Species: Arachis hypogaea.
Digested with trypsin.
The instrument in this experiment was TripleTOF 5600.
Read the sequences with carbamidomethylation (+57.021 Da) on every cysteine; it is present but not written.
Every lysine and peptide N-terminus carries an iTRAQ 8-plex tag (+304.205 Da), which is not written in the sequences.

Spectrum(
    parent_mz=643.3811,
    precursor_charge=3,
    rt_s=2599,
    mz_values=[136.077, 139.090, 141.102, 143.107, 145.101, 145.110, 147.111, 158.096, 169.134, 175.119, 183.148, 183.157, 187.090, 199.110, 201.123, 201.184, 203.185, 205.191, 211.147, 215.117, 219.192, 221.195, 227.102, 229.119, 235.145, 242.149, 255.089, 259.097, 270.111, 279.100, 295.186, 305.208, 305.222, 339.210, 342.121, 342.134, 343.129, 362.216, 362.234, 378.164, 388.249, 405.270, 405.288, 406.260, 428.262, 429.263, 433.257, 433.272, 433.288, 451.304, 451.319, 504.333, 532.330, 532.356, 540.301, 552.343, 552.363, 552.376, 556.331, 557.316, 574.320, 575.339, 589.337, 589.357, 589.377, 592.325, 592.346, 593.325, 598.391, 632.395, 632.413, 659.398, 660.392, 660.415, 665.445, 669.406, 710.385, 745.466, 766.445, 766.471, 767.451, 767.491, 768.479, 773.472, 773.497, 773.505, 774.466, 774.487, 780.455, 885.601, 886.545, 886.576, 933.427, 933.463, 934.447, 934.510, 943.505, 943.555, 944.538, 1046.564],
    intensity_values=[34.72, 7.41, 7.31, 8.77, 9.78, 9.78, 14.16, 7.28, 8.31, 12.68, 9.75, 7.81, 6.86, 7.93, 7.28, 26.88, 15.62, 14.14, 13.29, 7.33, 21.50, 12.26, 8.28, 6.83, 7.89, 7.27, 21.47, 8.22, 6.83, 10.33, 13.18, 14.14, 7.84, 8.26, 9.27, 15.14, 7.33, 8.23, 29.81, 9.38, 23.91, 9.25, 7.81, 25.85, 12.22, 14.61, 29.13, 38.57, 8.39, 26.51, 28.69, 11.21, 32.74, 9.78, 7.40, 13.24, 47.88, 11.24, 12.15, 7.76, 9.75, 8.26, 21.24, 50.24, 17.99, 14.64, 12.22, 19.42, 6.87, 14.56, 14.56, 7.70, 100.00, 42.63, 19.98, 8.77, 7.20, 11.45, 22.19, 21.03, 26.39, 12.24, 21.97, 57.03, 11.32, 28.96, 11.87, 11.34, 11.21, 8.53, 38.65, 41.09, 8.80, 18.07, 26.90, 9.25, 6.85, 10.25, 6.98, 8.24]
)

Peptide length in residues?
13 amino acid residues.

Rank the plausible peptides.
GAVGALLVYDITK - confident

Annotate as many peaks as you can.
136.077 [Imm-Y], 242.149 [int(GAL)], 305.208 [cleaved tag], 362.234 [b1], 378.164 [int(VYD)], 405.270 [a2], 433.272 [b2], 451.319 [y1], 504.333 [a3], 532.330 [b3], 552.363 [y2], 589.357 [b4], 660.392 [b5], 665.445 [y3], 773.472 [b6], 886.576 [b7], 943.555 [y5]

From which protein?
Ras-related protein (Ahy_A03g011412, A0A445DQN4), residues 98 to 110; number of other genes with the same peptide: 2.

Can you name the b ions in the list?
b1, b2, b3, b4, b5, b6 and b7.

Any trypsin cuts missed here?
No missed cleavages.

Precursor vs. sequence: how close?
Error -20.2 ppm vs. calculated m/z 643.3941.